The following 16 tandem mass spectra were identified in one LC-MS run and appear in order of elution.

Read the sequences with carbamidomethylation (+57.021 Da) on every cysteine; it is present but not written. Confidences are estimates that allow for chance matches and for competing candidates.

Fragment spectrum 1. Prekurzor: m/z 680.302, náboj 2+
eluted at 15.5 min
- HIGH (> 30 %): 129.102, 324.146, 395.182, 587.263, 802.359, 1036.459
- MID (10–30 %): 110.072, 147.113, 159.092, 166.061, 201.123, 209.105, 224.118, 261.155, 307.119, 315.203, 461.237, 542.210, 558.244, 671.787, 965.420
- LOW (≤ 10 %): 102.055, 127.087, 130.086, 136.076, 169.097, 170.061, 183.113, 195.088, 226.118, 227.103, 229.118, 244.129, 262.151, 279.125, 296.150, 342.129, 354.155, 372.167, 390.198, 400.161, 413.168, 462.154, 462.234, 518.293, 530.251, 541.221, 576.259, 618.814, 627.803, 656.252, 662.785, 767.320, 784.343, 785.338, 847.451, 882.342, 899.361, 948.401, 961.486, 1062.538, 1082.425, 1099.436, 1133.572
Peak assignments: [(102.055, "imm(E)"), (110.072, "imm(H)"), (129.102, "y1-H2O"), (130.086, "y1-NH3"), (136.076, "imm(Y)"), (147.113, "y1"), (159.092, "imm(W)"), (209.105, "internal HA"), (227.103, "internal PE"), (244.129, "y2-NH3"), (261.155, "y2"), (296.150, "a2"), (324.146, "b2"), (342.129, "internal PED"), (372.167, "internal HAY"), (390.198, "y3"), (395.182, "b3"), (413.168, "internal PEDA"), (461.237, "y4"), (530.251, "a4"), (541.221, "b9-H2O++"), (542.210, "internal PEDAE"), (558.244, "b4"), (576.259, "y5"), (587.263, "y10++"), (656.252, "internal PEDAEN"), (671.787, "parent-NH3++"), (784.343, "b6"), (785.338, "y7-NH3"), (802.359, "y7"), (899.361, "b7"), (948.401, "y8-NH3"), (965.420, "y8"), (1036.459, "y9"), (1099.436, "b9")]
Candidate: WHAYPEDAENK
Confidence in the match: firm, 99%
PTMs: none
Protein match: Chromobox protein homolog 5 (CBX5, P45973)
Position in protein: 174-184

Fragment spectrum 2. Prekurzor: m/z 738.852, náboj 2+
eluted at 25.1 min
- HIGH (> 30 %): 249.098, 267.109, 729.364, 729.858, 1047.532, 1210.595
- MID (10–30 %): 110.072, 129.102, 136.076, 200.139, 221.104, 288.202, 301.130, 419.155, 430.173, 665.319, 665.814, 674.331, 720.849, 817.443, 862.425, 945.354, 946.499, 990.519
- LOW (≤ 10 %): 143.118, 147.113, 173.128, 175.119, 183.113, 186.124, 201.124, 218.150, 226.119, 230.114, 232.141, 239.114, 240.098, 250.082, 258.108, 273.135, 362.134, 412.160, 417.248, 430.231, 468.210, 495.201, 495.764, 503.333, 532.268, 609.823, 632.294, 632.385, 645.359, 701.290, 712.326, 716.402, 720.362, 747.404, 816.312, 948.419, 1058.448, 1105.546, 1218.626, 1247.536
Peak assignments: [(110.072, "imm(H)"), (136.076, "imm(Y)"), (175.119, "y1"), (239.114, "a2"), (249.098, "b2-H2O"), (267.109, "b2"), (273.135, "internal HY-CO"), (288.202, "y2"), (301.130, "internal HY"), (412.160, "b3-H2O"), (417.248, "y3"), (430.173, "b3"), (532.268, "y4"), (645.359, "y5"), (665.319, "y11-H2O++"), (665.814, "y11-NH3++"), (674.331, "y11++"), (716.402, "y6"), (817.443, "y7"), (1047.532, "y9"), (1210.595, "y10")]
Candidate: EHYTETALDEIR
Confidence in the match: firm, 99%
PTMs: none
Protein match: SRSF protein kinase 1 (SRPK1, Q96SB4)
Position in protein: 115-126

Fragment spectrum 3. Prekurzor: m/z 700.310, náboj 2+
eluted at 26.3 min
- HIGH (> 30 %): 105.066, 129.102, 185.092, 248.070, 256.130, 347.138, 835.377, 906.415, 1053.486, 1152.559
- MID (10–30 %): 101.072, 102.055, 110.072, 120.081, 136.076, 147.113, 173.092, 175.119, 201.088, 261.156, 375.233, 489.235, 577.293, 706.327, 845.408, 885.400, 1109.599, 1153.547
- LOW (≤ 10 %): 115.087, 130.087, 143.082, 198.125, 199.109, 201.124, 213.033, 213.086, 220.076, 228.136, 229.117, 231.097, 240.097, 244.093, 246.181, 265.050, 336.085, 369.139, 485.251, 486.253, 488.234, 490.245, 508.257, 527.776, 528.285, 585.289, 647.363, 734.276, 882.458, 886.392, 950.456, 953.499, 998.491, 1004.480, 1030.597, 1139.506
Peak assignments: [(102.055, "imm(E)"), (120.081, "imm(F)"), (173.092, "internal AE-CO"), (175.119, "y1"), (201.088, "internal AE"), (201.124, "internal LS"), (220.076, "a2"), (229.117, "internal DL"), (248.070, "b2"), (347.138, "b3"), (375.233, "y3"), (577.293, "y5"), (706.327, "y6"), (835.377, "y7"), (906.415, "y8"), (1053.486, "y9"), (1152.559, "y10")]
Candidate: SCVFAEESDLSR
Confidence in the match: firm, 99%
PTMs: only the fixed ones
Protein match: General transcription factor 3C polypeptide 1 (GTF3C1, Q12789)
Position in protein: 430-441

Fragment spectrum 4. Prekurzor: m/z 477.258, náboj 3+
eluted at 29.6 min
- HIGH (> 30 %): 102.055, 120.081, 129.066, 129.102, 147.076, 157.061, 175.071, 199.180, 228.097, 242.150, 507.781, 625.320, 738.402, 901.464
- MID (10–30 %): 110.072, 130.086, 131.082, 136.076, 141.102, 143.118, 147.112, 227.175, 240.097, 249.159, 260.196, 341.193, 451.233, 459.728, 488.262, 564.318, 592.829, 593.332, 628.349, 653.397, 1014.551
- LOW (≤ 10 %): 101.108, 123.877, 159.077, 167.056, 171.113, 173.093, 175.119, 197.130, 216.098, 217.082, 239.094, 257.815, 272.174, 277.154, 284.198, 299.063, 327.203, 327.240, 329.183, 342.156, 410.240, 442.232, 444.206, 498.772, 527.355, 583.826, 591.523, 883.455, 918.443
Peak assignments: [(101.108, "imm(K)"), (110.072, "imm(H)"), (120.081, "imm(F)"), (129.066, "internal AG"), (129.102, "y1-H2O"), (130.086, "y1-NH3"), (131.082, "internal SA-CO"), (136.076, "imm(Y)"), (143.118, "internal GL-CO"), (147.076, "a2"), (147.112, "y1"), (157.061, "b2-H2O"), (159.077, "internal SA"), (171.113, "internal GL"), (175.071, "b2"), (199.180, "internal LI-CO"), (216.098, "internal SAG"), (227.175, "internal LI"), (228.097, "b3-H2O"), (242.150, "internal AGL"), (249.159, "internal IY-CO"), (277.154, "internal IY"), (284.198, "internal GLI"), (329.183, "internal SAGL"), (341.193, "y3"), (342.156, "internal HFG"), (451.233, "y7++"), (488.262, "y4"), (507.781, "y8++"), (564.318, "y9++"), (592.829, "y10++"), (593.332, "y10++ iso1"), (625.320, "y5"), (628.349, "y11++"), (738.402, "y6"), (901.464, "y7"), (1014.551, "y8")]
Candidate: SSAGLIYLHFGHK
Confidence in the match: firm, 99%
PTMs: none
Protein match: MYG1 exonuclease (MYG1, Q9HB07)
Position in protein: 130-142

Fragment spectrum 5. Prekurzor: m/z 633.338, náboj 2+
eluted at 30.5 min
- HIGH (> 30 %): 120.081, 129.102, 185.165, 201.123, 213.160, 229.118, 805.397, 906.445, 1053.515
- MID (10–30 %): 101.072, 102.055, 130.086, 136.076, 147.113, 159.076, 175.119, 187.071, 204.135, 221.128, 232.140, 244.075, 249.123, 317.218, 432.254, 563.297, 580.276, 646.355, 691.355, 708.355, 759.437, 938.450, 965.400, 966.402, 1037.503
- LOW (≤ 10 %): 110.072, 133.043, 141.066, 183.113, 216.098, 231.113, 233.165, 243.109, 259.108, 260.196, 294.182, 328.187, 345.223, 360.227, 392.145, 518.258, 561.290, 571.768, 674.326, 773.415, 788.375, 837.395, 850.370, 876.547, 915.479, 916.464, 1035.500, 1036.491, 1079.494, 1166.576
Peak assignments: [(101.072, "imm(Q)"), (120.081, "imm(F)"), (175.119, "y1"), (183.113, "internal SI-H2O"), (185.165, "a2"), (201.123, "internal SI"), (213.160, "b2"), (216.098, "internal TN"), (221.128, "internal FT-CO"), (231.113, "internal FT-H2O"), (232.140, "y2"), (243.109, "internal NQ"), (249.123, "internal FT"), (345.223, "y3"), (360.227, "b3"), (432.254, "y4"), (518.258, "y9-H2O++"), (563.297, "y5"), (674.326, "y6-NH3"), (691.355, "y6"), (788.375, "y7-NH3"), (805.397, "y7"), (906.445, "y8"), (1035.500, "y9-H2O"), (1036.491, "y9-NH3"), (1053.515, "y9")]
Candidate: VIFTNQMSIGR
Confidence in the match: firm, 99%
PTMs: none
Protein match: Bifunctional polynucleotide phosphatase/kinase (PNKP, Q96T60)
Position in protein: 214-224

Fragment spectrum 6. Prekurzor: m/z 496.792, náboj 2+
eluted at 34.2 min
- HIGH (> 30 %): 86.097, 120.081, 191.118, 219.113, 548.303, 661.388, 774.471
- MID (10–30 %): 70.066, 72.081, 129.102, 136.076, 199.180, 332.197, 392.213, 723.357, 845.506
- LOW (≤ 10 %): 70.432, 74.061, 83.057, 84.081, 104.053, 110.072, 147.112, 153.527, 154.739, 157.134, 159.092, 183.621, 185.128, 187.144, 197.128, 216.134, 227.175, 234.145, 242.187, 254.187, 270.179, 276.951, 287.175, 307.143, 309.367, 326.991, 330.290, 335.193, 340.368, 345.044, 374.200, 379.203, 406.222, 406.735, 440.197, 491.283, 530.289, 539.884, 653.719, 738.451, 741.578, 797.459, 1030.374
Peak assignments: [(72.081, "imm(V)"), (74.061, "imm(T)"), (84.081, "imm(K-NH3)"), (86.097, "imm(L/I)"), (120.081, "imm(F)"), (129.102, "y1-H2O"), (147.112, "y1"), (157.134, "internal AL-CO"), (185.128, "internal AL"), (191.118, "a2"), (199.180, "internal LL-CO"), (216.134, "y2-H2O"), (219.113, "b2"), (227.175, "internal LL"), (234.145, "y2"), (270.179, "internal LGV"), (332.197, "b3"), (335.193, "y3"), (374.200, "y4-H2O"), (392.213, "y4"), (491.283, "y5"), (530.289, "y6-H2O"), (548.303, "y6"), (661.388, "y7"), (774.471, "y8"), (845.506, "y9")]
Candidate: FALLGVGTSK
Confidence in the match: firm, 99%
PTMs: none
Protein match: Ubiquitin-like modifier-activating enzyme 6 (UBA6, A0AVT1)
Position in protein: 479-488

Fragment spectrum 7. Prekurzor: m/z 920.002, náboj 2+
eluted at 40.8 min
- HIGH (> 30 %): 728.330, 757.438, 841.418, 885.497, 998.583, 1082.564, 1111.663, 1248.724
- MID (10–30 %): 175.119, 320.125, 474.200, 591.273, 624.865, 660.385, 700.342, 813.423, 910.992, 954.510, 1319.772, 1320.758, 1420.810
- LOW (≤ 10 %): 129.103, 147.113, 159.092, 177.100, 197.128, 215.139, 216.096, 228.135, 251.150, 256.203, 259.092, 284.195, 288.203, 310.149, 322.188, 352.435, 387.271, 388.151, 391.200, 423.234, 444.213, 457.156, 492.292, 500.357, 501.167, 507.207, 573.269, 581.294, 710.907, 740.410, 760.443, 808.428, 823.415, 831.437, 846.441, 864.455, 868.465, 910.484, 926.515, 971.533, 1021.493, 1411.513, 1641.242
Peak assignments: [(175.119, "y1"), (177.100, "a2"), (251.150, "internal HL"), (288.203, "y2"), (310.149, "internal TAH"), (320.125, "b3"), (322.188, "internal AHL"), (387.271, "y3"), (423.234, "internal TAHL"), (492.292, "internal HLLQ"), (500.357, "y4"), (573.269, "b6-H2O"), (591.273, "b6"), (624.865, "y10++"), (660.385, "y5"), (700.342, "a7"), (710.907, "y12++"), (728.330, "b7"), (740.410, "y6-NH3"), (757.438, "y6"), (760.443, "y13++"), (813.423, "a8"), (823.415, "b8-H2O"), (841.418, "b8"), (868.465, "y7-NH3"), (885.497, "y7"), (910.992, "parent-H2O++"), (926.515, "a9"), (954.510, "b9"), (998.583, "y8"), (1082.564, "b10"), (1111.663, "y9"), (1248.724, "y10"), (1319.772, "y11"), (1420.810, "y12")]
Candidate: FGDVTAHLLQPCLVLR
Confidence in the match: firm, 99%
PTMs: only the fixed ones
Protein match: Unhealthy ribosome biogenesis protein 2 homolog (URB2, Q14146)
Position in protein: 194-209

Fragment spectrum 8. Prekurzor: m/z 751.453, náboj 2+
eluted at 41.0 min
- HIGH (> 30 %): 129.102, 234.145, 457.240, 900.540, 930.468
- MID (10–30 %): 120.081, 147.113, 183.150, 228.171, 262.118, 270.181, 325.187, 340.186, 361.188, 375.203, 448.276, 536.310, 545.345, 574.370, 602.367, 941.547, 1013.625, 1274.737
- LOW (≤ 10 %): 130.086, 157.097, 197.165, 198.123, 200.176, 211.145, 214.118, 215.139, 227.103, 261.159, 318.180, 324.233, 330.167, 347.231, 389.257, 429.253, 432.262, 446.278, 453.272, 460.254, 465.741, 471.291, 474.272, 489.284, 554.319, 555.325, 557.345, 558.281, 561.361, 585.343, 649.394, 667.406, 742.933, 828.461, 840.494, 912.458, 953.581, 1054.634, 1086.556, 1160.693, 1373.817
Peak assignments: [(120.081, "imm(F)"), (129.102, "y1-H2O"), (130.086, "y1-NH3"), (147.113, "y1"), (200.176, "a2"), (211.145, "b2-NH3"), (228.171, "b2"), (234.145, "y2"), (325.187, "b3-NH3"), (340.186, "internal LPE"), (347.231, "y3"), (361.188, "internal VNF"), (375.203, "internal NFL"), (448.276, "y4"), (453.272, "internal LPEI"), (474.272, "internal VNFL"), (489.284, "b4"), (554.319, "internal PEIIT"), (561.361, "y5"), (574.370, "a5"), (585.343, "b5-NH3"), (602.367, "b5"), (667.406, "internal PEIITL"), (742.933, "parent-NH3++"), (828.461, "b7"), (900.540, "y8"), (941.547, "b8"), (1013.625, "y9"), (1054.634, "b9"), (1160.693, "y10"), (1274.737, "y11"), (1373.817, "y12")]
Candidate: KVNFLPEIITLSK
Confidence in the match: firm, 99%
PTMs: none
Protein match: Cytoplasmic dynein 1 heavy chain 1 (DYNC1H1, Q14204)
Position in protein: 736-748

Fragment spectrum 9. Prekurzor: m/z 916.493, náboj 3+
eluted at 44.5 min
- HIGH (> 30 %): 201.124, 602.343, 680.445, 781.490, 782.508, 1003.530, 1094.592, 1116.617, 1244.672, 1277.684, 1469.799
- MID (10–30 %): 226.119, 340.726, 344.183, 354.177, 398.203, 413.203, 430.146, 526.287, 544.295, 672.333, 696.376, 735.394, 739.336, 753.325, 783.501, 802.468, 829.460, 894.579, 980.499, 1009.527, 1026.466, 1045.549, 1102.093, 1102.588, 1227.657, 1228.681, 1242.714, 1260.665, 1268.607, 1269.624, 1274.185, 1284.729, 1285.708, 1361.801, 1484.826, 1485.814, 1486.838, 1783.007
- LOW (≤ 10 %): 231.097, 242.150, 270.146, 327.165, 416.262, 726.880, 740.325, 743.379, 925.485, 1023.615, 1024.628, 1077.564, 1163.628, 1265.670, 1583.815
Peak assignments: [(201.124, "b2"), (226.119, "internal PQ"), (231.097, "internal TE"), (242.150, "internal LQ"), (344.183, "internal TEL"), (354.177, "internal PQQ"), (413.203, "b4-H2O"), (416.262, "y4"), (526.287, "b5-H2O"), (544.295, "b5"), (602.343, "y5"), (726.880, "y13-NH3++"), (735.394, "y13++"), (743.379, "b13-NH3++"), (829.460, "y7"), (980.499, "y17-NH3++"), (1003.530, "y9"), (1045.549, "y18++"), (1102.093, "y19++"), (1102.588, "y19++ iso1"), (1116.617, "y10"), (1163.628, "b10"), (1227.657, "y11-NH3"), (1244.672, "y11"), (1260.665, "b11-NH3"), (1277.684, "b11"), (1469.799, "y13"), (1583.815, "y14")]
Candidate: TVTELILQHQNPQQLSSNLWAAVR isolated at M+1
Confidence in the match: good, 90%
PTMs: none
Protein match: Roquin-1 (RC3H1, Q5TC82)
Position in protein: 165-188

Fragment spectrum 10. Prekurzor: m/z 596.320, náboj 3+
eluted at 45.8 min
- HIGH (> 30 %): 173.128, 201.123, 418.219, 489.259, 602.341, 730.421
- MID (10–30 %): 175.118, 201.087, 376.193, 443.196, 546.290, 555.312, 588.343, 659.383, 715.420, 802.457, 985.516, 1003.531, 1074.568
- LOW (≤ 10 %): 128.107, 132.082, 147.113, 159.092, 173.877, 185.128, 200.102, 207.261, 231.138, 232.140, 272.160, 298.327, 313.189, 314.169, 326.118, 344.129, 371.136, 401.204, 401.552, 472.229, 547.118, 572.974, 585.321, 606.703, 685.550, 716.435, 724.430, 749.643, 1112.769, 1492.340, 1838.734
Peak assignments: [(159.092, "imm(W)"), (173.128, "a2"), (175.118, "y1"), (185.128, "internal IA"), (200.102, "internal AQ"), (201.087, "internal AE"), (201.123, "b2"), (232.140, "y2"), (272.160, "b3"), (313.189, "internal LAQ"), (314.169, "internal IAE"), (401.204, "b4"), (418.219, "y3"), (472.229, "y4-NH3"), (489.259, "y4"), (585.321, "b6"), (602.341, "y5"), (715.420, "y6"), (802.457, "y7"), (985.516, "y9-H2O"), (1003.531, "y9"), (1074.568, "y10")]
Candidate: SIAELAQASNSLIAWGR
Confidence in the match: firm, 99%
PTMs: none
Protein match: DDRGK domain-containing protein 1 (DDRGK1, Q96HY6)
Position in protein: 290-306

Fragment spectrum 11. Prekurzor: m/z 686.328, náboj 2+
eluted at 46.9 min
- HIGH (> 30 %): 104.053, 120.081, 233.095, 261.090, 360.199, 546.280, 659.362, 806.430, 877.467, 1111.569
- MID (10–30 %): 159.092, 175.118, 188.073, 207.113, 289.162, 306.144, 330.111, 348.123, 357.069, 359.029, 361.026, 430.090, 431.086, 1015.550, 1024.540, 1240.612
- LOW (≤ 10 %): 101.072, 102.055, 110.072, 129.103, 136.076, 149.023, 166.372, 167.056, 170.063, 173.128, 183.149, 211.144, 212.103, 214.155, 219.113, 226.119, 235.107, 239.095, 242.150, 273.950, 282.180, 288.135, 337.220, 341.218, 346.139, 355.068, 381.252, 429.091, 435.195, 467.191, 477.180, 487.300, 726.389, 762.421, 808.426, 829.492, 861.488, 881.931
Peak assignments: [(102.055, "imm(E)"), (104.053, "imm(M)"), (120.081, "imm(F)"), (159.092, "imm(W)"), (175.118, "y1"), (207.113, "internal SF-CO"), (219.113, "internal FA"), (233.095, "a2"), (235.107, "internal SF"), (261.090, "b2"), (288.135, "internal SFA-H2O"), (289.162, "y3"), (306.144, "internal SFA"), (330.111, "b3-H2O"), (348.123, "b3"), (360.199, "y4"), (477.180, "b4-H2O"), (546.280, "y5"), (659.362, "y6"), (806.430, "y7"), (877.467, "y8"), (1024.540, "y9"), (1111.569, "y10"), (1240.612, "y11")]
Candidate: MESFAFLWAGGR
Confidence in the match: firm, 99%
PTMs: none
Protein match: Heterogeneous nuclear ribonucleoprotein U (HNRNPU, Q00839)
Position in protein: 313-324

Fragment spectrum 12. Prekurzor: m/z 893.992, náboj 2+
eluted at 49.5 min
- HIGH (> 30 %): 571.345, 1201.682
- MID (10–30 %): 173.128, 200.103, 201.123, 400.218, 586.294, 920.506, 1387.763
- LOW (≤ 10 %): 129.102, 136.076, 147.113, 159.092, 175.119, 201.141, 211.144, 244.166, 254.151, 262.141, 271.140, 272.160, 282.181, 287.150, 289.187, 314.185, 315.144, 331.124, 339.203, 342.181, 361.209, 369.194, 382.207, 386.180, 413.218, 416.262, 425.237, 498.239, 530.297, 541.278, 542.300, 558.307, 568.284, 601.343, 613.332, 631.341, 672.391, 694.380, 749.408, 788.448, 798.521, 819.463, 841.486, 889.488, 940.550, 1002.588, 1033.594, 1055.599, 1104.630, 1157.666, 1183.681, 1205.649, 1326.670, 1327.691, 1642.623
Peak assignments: [(129.102, "y1-H2O"), (147.113, "y1"), (159.092, "imm(W)"), (173.128, "a2"), (200.103, "internal AQ"), (201.123, "b2"), (211.144, "internal PL"), (244.166, "a3"), (254.151, "b3-H2O"), (262.141, "y2"), (272.160, "b3"), (282.181, "internal PAL"), (287.150, "internal QW-CO"), (315.144, "internal QW"), (361.209, "y3"), (382.207, "b4-H2O"), (386.180, "internal AQW"), (400.218, "b4"), (425.237, "internal PLVD"), (530.297, "internal PALTF"), (558.307, "a5"), (568.284, "b5-H2O"), (571.345, "y5"), (586.294, "b5"), (601.343, "y11++"), (631.341, "internal PALTFT"), (672.391, "y6"), (694.380, "y12++"), (749.408, "y13-H2O++"), (819.463, "y7"), (920.506, "y8"), (1033.594, "y9"), (1104.630, "y10"), (1183.681, "y11-H2O"), (1201.682, "y11"), (1387.763, "y12")]
Candidate: SIAQWPALTFTPLVDK
Confidence in the match: firm, 99%
PTMs: none
Protein match: Lysine-specific demethylase 3B (KDM3B, Q7LBC6)
Position in protein: 113-128

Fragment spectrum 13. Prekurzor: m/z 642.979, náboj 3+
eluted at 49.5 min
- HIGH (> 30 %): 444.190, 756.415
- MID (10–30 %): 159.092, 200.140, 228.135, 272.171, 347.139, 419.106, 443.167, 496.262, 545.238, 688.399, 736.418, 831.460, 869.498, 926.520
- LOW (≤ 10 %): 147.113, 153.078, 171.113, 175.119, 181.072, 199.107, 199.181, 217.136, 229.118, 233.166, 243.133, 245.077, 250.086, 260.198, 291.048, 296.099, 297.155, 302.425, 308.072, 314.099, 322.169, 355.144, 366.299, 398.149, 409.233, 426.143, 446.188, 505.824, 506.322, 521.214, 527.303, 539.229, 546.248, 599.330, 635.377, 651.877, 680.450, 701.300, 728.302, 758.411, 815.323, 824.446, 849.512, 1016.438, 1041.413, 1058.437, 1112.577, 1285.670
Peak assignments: [(153.078, "a1"), (159.092, "imm(W)"), (175.119, "y1"), (181.072, "b1"), (272.171, "y2"), (296.099, "b2"), (322.169, "y5++"), (409.233, "y3"), (443.167, "b3"), (496.262, "y4"), (728.302, "b6"), (756.415, "y6"), (869.498, "y7"), (926.520, "y8"), (1058.437, "b9")]
Candidate: [Carbamyl]-HDFLGDSWGILFSHPR
Confidence in the match: firm, 99%
PTMs: carbamylation on the N-terminus
Protein match: Peroxiredoxin-6 (PRDX6, P30041)
Position in protein: 26-41

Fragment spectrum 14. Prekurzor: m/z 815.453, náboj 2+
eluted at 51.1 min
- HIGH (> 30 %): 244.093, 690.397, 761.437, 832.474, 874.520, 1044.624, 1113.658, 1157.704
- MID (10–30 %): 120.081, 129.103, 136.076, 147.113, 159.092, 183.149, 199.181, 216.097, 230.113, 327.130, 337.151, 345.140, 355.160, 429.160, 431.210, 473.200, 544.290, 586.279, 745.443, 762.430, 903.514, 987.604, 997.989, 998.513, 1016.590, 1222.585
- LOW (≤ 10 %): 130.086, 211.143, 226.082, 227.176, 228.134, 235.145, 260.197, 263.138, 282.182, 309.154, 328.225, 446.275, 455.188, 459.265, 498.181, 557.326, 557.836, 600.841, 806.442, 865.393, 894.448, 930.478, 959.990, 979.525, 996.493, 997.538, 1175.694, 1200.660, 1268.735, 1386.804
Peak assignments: [(120.081, "imm(F)"), (129.103, "y1-H2O"), (130.086, "y1-NH3"), (147.113, "y1"), (159.092, "imm(W)"), (199.181, "internal II-CO"), (216.097, "a2"), (226.082, "b2-H2O"), (227.176, "internal II"), (230.113, "internal TQ"), (244.093, "b2"), (260.197, "y2"), (282.182, "internal IAP"), (327.130, "b3-H2O"), (345.140, "b3"), (431.210, "internal PFW"), (446.275, "y3"), (455.188, "b4-H2O"), (473.200, "b4"), (544.290, "internal PFWL"), (586.279, "b5"), (690.397, "y5"), (761.437, "y6"), (806.442, "parent-H2O++"), (874.520, "y7"), (987.604, "y8"), (1044.624, "y9"), (1157.704, "y10"), (1268.735, "y11-NH3"), (1386.804, "y12")]
Candidate: NETQLGIIAPFWLK
Confidence in the match: firm, 99%
PTMs: none
Protein match: Enoyl-CoA delta isomerase 1, mitochondrial (ECI1, P42126)
Position in protein: 177-190

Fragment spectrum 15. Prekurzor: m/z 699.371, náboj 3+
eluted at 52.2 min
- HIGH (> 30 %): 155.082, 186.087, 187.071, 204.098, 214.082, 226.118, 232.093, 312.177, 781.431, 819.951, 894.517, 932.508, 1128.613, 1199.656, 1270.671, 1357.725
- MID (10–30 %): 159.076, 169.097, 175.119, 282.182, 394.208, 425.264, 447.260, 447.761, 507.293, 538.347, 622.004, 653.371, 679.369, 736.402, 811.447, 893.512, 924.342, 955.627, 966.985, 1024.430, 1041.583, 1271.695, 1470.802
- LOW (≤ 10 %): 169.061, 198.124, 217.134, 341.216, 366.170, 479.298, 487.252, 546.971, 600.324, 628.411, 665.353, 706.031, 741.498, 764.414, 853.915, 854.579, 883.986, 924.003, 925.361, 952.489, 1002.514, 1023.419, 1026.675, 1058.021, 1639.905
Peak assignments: [(159.076, "internal SA"), (169.097, "internal AP"), (175.119, "y1"), (226.118, "internal GAP"), (282.182, "internal PAI"), (312.177, "y2"), (425.264, "y3"), (447.761, "y7++"), (538.347, "y4"), (600.324, "y10++"), (653.371, "y5"), (679.369, "y12++"), (764.414, "y6-NH3"), (781.431, "y6"), (811.447, "y15-NH3++"), (819.951, "y15++"), (883.986, "y17++"), (894.517, "y7"), (952.489, "b19-H2O++"), (1041.583, "y8"), (1128.613, "y9"), (1199.656, "y10"), (1270.671, "y11"), (1357.725, "y12"), (1470.802, "y13")]
Candidate: [Acetyl]-SSLGAPAISAASFLQDLIHR
Confidence in the match: good, 90%
PTMs: acetylation on the N-terminus
Protein match: Metal cation symporter ZIP14 (SLC39A14, Q15043)
Position in protein: 31-50

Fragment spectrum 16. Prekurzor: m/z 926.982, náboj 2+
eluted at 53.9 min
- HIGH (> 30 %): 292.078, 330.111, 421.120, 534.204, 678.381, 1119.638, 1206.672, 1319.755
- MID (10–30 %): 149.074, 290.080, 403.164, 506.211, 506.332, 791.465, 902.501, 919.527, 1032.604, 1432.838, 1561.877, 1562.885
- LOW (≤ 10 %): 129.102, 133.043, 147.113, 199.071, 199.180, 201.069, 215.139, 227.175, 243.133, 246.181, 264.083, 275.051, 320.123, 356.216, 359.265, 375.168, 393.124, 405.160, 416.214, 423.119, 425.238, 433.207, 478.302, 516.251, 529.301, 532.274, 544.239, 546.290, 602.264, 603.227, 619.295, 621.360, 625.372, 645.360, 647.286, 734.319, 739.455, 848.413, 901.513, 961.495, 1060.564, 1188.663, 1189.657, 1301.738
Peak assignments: [(129.102, "y1-H2O"), (133.043, "imm(C(cam))"), (147.113, "y1"), (199.180, "internal IL-CO"), (215.139, "internal EI-CO"), (227.175, "internal IL"), (243.133, "internal EI"), (246.181, "y2"), (264.083, "a2"), (290.080, "internal CE"), (292.078, "b2"), (320.123, "internal GDF"), (356.216, "internal EIL"), (359.265, "y3"), (393.124, "a3"), (403.164, "internal CEI"), (416.214, "internal SSLQ"), (421.120, "b3"), (433.207, "internal IGDF"), (506.211, "a4"), (506.332, "y4"), (516.251, "internal CEIL"), (534.204, "b4"), (619.295, "a5"), (621.360, "y5"), (647.286, "b5"), (678.381, "y6"), (734.319, "b6"), (791.465, "y7"), (901.513, "y8-H2O"), (902.501, "y8-NH3"), (919.527, "y8"), (1032.604, "y9"), (1119.638, "y10"), (1188.663, "y11-H2O"), (1189.657, "y11-H2O iso1"), (1206.672, "y11"), (1301.738, "y12-H2O"), (1319.755, "y12"), (1432.838, "y13"), (1561.877, "y14"), (1562.885, "y14 iso1")]
Candidate: MCEILSSLQIGDFLVK
Confidence in the match: firm, 99%
PTMs: only the fixed ones
Protein match: Histidine--tRNA ligase, cytoplasmic (HARS1, P12081)
Position in protein: 195-210

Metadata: The sample analysed here came from Homo sapiens. Conditions of this sample: run type: fraction series; strain: Hep3B; material: cells; health: hepatocellular carcinoma; method: Q Exactive, data-dependent LC-MS/MS; fraction: fraction 18. The experiment used HCD for fragmentation.